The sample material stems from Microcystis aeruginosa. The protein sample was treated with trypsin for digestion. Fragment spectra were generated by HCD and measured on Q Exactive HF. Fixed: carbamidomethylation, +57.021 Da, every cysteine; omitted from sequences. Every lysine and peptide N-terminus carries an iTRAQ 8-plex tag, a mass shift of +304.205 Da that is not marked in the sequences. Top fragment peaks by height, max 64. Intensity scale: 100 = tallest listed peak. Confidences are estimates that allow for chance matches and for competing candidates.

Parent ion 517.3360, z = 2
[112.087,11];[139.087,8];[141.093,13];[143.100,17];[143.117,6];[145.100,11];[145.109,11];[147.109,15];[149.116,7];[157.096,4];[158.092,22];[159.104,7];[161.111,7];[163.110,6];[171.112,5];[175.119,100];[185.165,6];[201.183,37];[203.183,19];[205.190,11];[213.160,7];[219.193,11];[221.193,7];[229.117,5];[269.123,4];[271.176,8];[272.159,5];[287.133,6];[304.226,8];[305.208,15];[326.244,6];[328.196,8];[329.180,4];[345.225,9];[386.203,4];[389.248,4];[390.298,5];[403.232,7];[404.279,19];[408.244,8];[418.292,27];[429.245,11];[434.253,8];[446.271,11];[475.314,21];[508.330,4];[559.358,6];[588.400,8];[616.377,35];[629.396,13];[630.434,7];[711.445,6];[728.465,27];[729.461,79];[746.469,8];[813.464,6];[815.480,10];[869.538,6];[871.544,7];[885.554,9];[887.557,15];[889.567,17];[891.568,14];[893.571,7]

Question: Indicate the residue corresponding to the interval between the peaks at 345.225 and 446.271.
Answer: Delta = 101.046; match: threonine (T) (residue mass 101.048).

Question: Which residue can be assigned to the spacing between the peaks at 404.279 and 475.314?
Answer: Taking the difference yields 71.035, in agreement with alanine (A), residue mass 71.037.

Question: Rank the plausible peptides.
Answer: VAITGLR
Estimated confidence: 99%

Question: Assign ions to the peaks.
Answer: 112.087 = R-NH3 immonium, 158.092 = y1-NH3, 175.119 = y1, 271.176 = y2-NH3, 272.159 = int(ITG), 328.196 = y3-NH3, 345.225 = y3, 404.279 = b1, 429.245 = y4-NH3, 446.271 = y4, 475.314 = b2, 508.330 = prec-H2O 2+, 559.358 = y5, 588.400 = b3, 728.465 = b5-H2O, 746.469 = b5

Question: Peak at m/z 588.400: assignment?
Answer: m/z 588.400 = b3; the first 3 residues (VAI), charge 1+.

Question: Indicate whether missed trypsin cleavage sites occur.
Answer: No.

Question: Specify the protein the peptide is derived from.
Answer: ABC-transporter ATP-binding protein (MAE_35850, B0JNH7), residues 367 to 373.